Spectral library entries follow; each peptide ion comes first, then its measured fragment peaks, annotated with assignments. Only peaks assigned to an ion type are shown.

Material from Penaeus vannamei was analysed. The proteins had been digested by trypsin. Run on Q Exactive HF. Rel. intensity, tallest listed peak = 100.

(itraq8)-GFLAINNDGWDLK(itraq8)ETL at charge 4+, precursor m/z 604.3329
102.055 8 immonium E
132.102 24 y1+
159.091 46 immonium W
215.139 8 y2-H2O+
228.133 9 int. IN
229.093 11 int. NN
233.149 36 y2+
362.228 30 b1+
481.302 21 a2+
509.295 90 b2+
562.344 13 int. K(itraq8)E
594.386 11 a3+
622.379 77 b3+
661.413 14 int. DLK(itraq8)
693.417 100 b4+
794.487 11 y4+
806.500 20 b5+
920.539 8 b6+
1022.604 9 y6+
Match probability: 99%

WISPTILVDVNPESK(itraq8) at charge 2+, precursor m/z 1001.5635
159.091 34 immonium W
268.128 31 int. SPT-H2O
272.176 63 a2+
286.139 19 int. SPT
294.180 25 int. PTI-H2O
312.191 26 int. PTI
399.225 19 int. ISPT
425.277 23 int. PTIL
451.315 40 y1+
538.345 39 y2+
764.443 100 y4+
878.481 35 y5+
977.554 26 y6+
1092.582 43 y7+
1191.643 28 y8+
1304.738 24 y9+
Match probability: 99%